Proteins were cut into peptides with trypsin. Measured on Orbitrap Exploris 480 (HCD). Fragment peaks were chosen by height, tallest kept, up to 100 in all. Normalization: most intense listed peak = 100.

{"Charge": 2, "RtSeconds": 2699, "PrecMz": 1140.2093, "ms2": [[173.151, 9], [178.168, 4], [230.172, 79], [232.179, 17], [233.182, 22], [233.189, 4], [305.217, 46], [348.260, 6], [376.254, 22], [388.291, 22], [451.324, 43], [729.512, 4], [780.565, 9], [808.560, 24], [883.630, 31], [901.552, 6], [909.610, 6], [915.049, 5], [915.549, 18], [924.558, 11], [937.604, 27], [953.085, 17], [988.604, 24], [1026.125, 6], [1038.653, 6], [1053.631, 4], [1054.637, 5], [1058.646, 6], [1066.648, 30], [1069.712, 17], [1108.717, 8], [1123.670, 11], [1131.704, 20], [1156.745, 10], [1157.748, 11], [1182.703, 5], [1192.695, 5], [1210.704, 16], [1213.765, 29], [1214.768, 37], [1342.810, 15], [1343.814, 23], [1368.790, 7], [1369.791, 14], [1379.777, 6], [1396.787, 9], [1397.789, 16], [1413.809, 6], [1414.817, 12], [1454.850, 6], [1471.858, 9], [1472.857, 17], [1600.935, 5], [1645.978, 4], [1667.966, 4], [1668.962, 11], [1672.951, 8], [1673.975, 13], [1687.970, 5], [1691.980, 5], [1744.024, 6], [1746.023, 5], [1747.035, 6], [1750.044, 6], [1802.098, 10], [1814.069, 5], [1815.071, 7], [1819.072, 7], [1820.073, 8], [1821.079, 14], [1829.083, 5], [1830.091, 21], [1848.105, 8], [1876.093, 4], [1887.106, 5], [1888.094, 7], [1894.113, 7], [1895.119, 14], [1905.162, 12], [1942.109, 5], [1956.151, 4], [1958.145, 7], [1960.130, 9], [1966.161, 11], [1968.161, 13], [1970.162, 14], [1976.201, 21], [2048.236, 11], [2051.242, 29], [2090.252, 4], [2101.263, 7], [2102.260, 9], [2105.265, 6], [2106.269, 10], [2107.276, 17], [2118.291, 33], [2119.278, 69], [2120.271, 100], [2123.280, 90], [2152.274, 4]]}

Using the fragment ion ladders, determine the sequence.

For the precursor at m/z 1140.2093 in charge state 2+, the neutral mass is 2278.404 Da.

y ladder, starting at 19.018 for water plus a proton, read from the C-terminus:
y1 451.324: +432.306 = K(+304.21)
y2 883.630: +432.306 = K(+304.21)
y3 1069.712: +186.082 = W
y4 1156.745: +87.033 = S
y5 1213.765: +57.020 = G
y6 1342.810: +129.045 = E
y7 1471.858: +129.048 = E
Between the last y ion and the whole peptide (MH+): 807.55 = possibly A + K(+304.21), after taking off the terminal +304.21

From the N-terminus, the b series, with one proton (1.007) as its origin:
b1 376.254: +375.247 = A with the terminal +304.21
b2 808.560: +432.306 = K(+304.21)
b3 937.604: +129.044 = E
b4 1066.648: +129.044 = E
b5 1123.670: +57.022 = G
b6 1210.704: +87.034 = S
b7 1396.787: +186.083 = W
b8 1829.083: +432.296 = K(+304.21)
Final b -> MH+ less water: 432.32 = K(+304.21)

The peptide that matches is [+304.2071]-AK[+304.2071]EEGSWK[+304.2071]K[+304.2071], with a calculated mass of 2278.379 Da.

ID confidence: almost certain, 99%
Fragment assignments:
- 305.22: tag ion
- 348.26: a1
- 376.25: b1
- 451.32: y1
- 780.57: a2
- 808.56: b2
- 883.63: y2
- 909.61: a3
- 915.05: b8(2+)
- 937.60: b3
- 1038.65: a4
- 1066.65: b4
- 1069.71: y3
- 1123.67: b5
- 1131.70: precursor-NH3(2+)
- 1156.75: y4
- 1157.75: y4 M+1
- 1182.70: a6
- 1192.70: b6-H2O
- 1210.70: b6
- 1213.77: y5
- 1214.77: y5 M+1
- 1342.81: y6
- 1343.81: y6 M+1
- 1368.79: a7
- 1396.79: b7
- 1471.86: y7
- 1829.08: b8